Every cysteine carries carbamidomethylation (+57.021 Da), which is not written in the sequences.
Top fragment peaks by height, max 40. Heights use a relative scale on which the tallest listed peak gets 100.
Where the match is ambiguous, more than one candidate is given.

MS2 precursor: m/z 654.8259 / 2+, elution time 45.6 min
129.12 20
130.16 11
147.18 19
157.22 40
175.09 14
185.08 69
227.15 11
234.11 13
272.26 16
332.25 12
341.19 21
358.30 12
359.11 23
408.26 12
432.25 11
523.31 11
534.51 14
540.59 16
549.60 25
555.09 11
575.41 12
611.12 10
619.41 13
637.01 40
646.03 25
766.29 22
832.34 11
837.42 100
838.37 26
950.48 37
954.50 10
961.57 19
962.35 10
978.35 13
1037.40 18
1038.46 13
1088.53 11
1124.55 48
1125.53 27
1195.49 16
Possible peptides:
1) IASSIAENDNFK | 99%
PTMs: none; Molecular formula: C56H89N15O21; Monoisotopic mass: 1307.6357 Da; Bonds covered: 10 of 11; Source protein: Vitellogenin 2 (vtg2, Q1MTC4); Species: Danio rerio; Stretches of unproven order: N10-F11
Peaks accounted for: 147.18 (y1) | 408.26 (y3) | 523.31 (y4) | 637.01 (y5) | 766.29 (y6) | 837.42 (y7) | 950.48 (y8) | 1037.40 (y9) | 1124.55 (y10) | 1195.49 (y11) | 185.08 (b2) | 272.26 (b3) | 359.11 (b4) | 129.12 (y1-H2O) | 341.19 (b4-H2O) | 157.22 (a2) | 646.03 (parent-H2O++) | 838.37 (y7 isotope) | 1038.46 (y9 isotope) | 1125.53 (y10 isotope)

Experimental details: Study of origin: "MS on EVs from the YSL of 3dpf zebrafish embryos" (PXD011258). Organism of origin: Danio rerio. Conditions of this sample: material: extracellular vesicles. For digestion, trypsin was used. Fragment spectra were generated by HCD and measured on LTQ Orbitrap. Fragments were measured at unit resolution, so match them within 0.5 m/z.